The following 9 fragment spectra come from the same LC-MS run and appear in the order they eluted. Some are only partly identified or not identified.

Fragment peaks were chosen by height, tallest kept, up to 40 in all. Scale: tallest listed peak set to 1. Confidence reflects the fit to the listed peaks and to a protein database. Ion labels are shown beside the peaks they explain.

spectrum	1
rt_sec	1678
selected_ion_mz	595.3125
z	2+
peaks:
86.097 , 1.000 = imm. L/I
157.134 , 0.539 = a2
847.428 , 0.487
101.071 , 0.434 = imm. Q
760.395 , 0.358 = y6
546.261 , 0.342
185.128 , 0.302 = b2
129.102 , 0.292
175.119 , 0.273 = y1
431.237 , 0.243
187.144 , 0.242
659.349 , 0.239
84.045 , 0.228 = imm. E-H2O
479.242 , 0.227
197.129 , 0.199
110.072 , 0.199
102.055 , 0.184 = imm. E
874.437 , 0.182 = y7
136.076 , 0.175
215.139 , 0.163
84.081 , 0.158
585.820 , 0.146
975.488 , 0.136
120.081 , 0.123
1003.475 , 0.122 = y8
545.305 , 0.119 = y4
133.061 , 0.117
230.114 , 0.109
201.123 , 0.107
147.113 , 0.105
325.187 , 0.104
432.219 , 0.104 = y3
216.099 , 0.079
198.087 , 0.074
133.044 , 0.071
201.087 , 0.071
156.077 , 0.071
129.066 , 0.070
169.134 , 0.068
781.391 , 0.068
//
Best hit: ALENSQLQER selected as M+2
Probability: 90%
Modified residues: none; Theoretical neutral mass: 1186.5942 Da; Explained intensity: 46%; Backbone bonds with an ion: 6 of 9; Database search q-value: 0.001; Species: Giardia intestinalis

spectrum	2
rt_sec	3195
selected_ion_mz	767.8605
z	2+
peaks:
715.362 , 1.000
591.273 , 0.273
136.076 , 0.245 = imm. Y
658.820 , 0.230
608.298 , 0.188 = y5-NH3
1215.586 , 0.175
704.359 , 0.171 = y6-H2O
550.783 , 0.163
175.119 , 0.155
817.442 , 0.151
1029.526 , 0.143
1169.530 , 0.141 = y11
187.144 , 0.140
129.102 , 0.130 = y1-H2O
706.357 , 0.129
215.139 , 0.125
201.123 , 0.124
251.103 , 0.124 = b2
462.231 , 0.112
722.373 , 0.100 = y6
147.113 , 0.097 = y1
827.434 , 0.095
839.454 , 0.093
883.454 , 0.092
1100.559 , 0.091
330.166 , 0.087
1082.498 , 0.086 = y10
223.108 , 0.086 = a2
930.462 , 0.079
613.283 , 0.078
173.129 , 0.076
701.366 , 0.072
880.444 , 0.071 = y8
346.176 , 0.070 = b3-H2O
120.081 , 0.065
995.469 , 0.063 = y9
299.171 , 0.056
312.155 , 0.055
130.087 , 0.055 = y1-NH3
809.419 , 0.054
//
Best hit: YSISSDASPSEVYK selected as M+2
Probability: 99%
Modified residues: none; Theoretical neutral mass: 1531.7042 Da; Explained intensity: 29%; Backbone bonds with an ion: 7 of 13; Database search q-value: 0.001; Species: Giardia intestinalis

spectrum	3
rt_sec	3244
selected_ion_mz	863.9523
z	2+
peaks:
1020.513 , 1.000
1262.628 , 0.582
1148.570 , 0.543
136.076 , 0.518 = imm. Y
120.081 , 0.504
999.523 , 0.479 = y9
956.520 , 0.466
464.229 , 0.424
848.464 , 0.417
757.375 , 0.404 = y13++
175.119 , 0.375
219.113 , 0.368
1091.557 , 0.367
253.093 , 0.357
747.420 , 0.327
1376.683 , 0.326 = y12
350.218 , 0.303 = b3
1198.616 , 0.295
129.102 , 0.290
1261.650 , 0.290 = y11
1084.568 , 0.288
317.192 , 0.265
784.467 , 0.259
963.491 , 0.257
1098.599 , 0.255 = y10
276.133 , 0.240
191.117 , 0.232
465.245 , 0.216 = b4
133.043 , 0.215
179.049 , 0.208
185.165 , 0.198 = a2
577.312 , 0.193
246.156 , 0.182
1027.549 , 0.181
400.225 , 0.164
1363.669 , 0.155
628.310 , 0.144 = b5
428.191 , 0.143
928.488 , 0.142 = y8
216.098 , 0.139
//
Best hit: VIHDYVATNNIRPDV selected as M+1
Probability: 90%
Modified residues: none; Theoretical neutral mass: 1724.8846 Da; Explained intensity: 26%; Backbone bonds with an ion: 6 of 14; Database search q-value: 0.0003; Species: Giardia intestinalis

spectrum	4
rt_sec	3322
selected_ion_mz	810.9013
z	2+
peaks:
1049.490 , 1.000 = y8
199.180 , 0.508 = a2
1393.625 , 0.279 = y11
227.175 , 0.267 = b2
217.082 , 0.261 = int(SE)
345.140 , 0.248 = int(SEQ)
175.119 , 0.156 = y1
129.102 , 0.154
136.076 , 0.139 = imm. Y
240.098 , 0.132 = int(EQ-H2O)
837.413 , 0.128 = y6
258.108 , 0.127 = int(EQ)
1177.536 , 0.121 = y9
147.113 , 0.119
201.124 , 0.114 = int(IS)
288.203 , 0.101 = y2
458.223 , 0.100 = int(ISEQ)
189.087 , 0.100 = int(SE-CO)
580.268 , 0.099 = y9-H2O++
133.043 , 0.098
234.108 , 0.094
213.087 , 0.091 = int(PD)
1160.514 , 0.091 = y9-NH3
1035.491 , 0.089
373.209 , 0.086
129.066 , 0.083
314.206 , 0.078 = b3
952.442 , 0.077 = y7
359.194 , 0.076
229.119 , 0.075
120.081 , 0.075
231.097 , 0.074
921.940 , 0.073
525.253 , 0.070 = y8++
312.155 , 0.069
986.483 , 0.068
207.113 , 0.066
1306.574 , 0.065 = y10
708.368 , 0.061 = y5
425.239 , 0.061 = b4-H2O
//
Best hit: LISEQPDEQYEIR selected as M+1
Probability: 99%
Modified residues: none; Theoretical neutral mass: 1618.7839 Da; Explained intensity: 77%; Backbone bonds with an ion: 9 of 12; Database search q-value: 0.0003; Species: Giardia intestinalis

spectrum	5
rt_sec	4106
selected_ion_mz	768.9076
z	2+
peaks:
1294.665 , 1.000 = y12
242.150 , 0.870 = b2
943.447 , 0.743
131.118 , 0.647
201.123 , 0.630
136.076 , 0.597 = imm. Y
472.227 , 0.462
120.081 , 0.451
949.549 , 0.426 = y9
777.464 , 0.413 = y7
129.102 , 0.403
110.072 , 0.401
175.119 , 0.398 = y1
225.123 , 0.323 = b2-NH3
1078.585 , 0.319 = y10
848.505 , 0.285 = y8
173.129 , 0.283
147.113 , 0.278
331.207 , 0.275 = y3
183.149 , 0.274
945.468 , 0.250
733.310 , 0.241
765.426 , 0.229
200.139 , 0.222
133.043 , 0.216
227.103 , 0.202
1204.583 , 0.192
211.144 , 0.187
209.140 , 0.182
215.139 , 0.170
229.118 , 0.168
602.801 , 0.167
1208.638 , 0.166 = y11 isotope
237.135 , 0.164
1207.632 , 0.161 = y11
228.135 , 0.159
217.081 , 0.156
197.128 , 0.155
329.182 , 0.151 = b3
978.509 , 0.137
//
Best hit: LQSEETAGYLIGVR selected as M+1
Probability: 99%
Modified residues: none; Theoretical neutral mass: 1534.7991 Da; Explained intensity: 41%; Backbone bonds with an ion: 8 of 13; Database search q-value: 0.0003; Species: Giardia intestinalis

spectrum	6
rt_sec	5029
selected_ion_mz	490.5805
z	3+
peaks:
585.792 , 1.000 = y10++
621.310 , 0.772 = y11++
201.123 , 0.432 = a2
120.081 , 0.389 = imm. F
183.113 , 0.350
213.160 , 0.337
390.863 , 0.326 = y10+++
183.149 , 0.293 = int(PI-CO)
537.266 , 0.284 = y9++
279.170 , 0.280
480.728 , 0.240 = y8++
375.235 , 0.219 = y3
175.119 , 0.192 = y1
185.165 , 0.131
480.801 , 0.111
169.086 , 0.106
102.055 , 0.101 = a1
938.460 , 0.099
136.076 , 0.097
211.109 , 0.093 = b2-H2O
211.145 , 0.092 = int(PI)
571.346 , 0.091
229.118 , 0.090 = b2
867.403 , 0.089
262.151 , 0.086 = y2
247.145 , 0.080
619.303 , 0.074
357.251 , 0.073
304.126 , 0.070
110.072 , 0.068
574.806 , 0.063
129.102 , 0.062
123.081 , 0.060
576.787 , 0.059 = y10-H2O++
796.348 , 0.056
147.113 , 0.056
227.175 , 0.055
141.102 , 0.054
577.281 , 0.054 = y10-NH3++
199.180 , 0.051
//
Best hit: EVAPIATFEDLSR + a sodium ion in place of a proton (+21.982 Da) (site open)
Probability: 90%
Species: Giardia intestinalis

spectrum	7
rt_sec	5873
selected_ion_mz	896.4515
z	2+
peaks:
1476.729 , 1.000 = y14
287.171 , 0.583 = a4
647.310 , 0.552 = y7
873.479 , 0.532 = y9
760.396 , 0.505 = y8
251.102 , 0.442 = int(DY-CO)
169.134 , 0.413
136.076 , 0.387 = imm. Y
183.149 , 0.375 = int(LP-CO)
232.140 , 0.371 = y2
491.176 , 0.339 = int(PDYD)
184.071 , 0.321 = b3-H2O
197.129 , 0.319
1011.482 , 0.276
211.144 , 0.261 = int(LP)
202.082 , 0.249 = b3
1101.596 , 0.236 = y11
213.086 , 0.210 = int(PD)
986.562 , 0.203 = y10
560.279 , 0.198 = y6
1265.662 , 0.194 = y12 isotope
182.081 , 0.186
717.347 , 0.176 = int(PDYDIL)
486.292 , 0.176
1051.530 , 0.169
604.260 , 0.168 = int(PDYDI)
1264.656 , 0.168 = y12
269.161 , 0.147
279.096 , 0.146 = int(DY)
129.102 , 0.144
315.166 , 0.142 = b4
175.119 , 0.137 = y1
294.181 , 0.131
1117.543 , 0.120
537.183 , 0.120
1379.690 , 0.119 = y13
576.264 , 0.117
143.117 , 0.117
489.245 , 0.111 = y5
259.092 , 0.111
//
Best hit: GSGLPDYDILLSAAADGR selected as M+1
Probability: 99%
Modified residues: none; Theoretical neutral mass: 1789.8846 Da; Explained intensity: 76%; Backbone bonds with an ion: 13 of 17; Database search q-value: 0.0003; Species: Giardia intestinalis

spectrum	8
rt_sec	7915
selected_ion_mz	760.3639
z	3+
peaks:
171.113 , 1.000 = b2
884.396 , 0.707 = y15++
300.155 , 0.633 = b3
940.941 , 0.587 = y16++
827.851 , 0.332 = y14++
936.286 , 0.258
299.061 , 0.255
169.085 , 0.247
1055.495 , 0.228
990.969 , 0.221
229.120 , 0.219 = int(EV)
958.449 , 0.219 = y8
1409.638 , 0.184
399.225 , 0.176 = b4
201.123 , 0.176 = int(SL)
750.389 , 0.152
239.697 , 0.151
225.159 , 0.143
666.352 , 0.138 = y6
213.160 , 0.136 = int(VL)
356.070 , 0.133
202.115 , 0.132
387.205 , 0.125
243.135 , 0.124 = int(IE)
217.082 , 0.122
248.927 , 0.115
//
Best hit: GIEVLLMDEAIDEYMTSSLK plus a sodium ion in place of a proton (+21.982 Da), site not determined
Probability: 40%

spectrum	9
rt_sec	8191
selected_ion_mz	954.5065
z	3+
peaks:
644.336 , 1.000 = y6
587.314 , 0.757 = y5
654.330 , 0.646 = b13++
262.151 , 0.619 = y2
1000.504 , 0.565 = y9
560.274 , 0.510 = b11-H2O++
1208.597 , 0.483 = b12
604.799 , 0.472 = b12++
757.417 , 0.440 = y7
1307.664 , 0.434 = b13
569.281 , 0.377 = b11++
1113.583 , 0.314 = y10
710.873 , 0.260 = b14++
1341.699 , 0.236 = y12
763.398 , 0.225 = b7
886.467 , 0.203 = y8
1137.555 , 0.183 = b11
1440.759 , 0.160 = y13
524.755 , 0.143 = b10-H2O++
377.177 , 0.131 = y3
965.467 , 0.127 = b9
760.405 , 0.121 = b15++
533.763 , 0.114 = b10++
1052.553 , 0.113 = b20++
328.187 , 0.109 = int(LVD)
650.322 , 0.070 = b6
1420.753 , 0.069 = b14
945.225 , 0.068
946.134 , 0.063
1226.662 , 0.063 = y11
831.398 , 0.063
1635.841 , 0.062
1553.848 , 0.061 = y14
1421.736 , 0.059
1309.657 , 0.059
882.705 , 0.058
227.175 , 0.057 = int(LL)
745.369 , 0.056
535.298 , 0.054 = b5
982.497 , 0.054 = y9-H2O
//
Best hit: HVNIADISDTAAVLVDLLNELGPLDSR selected as M+1
Probability: 99%
Modified residues: none; Theoretical neutral mass: 2859.4978 Da; Explained intensity: 95%; Backbone bonds with an ion: 19 of 26; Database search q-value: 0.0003; Species: Giardia intestinalis

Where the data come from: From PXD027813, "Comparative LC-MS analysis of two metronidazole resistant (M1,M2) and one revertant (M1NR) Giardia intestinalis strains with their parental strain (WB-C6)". organism=Giardia lamblia ATCC 50803. Proteomic comparison of two UV-mutagenesis-derived, in vitro selected metronidazole-resistant Giardia intestinalis lines (M1, M2) and a spontaneous sensitive revertant (M1NR) with their parental line WB-C6, to find changes underlying metronidazole resistance. Four replicates per line were grown without metronidazole; M1 was also grown with 20 µM metronidazole. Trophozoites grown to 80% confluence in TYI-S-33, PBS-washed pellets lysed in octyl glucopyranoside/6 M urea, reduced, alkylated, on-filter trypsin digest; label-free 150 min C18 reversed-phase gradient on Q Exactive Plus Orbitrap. Experimental condition: material: trophozoite cells; medium: TYI-S-33; strain: WB-C6; genotype: parental, metronidazole sensitive. The protease used was trypsin. Fragmentation was carried out by HCD, with Q Exactive Plus as the instrument.